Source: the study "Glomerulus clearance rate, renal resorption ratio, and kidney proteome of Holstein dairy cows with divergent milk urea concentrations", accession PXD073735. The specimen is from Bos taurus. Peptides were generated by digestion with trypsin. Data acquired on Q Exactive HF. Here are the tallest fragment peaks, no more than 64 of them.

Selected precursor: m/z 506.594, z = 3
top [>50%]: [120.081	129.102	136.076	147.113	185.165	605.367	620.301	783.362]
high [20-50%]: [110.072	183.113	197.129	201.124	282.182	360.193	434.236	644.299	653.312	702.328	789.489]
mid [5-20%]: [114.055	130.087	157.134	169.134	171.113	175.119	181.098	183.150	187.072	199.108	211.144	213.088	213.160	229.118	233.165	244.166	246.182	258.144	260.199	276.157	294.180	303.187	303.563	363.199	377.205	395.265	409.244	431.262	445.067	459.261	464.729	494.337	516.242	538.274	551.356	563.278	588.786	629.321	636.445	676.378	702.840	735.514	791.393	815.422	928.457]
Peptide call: LVETFHDWITEK, probability 99%
Mods: none; Elemental formula: C71H104N16O21; Monoisotopic mass: 1516.7562 Da; Intensity explained: 40%; From protein: Dihydropteridine reductase (QDPR, Q3T0Z7); Location: 206-217; Precursor neutral mass: 1516.760 Da; Residues the ladder does not order: W8-I9
Assigned peaks:
y1	147.113
y2	276.157
y3	377.205
y5	676.378
y6	791.393
y7	928.457
y7²⁺	464.729
y8²⁺	538.274
y9²⁺	588.786
y10²⁺	653.312
y11²⁺	702.840
b2	213.160
y1-H2O	129.102
y1-NH3	130.087
y2-H2O	258.144
y10-H2O²⁺	644.299
a2	185.165
imm(H)	110.072
imm(F)	120.081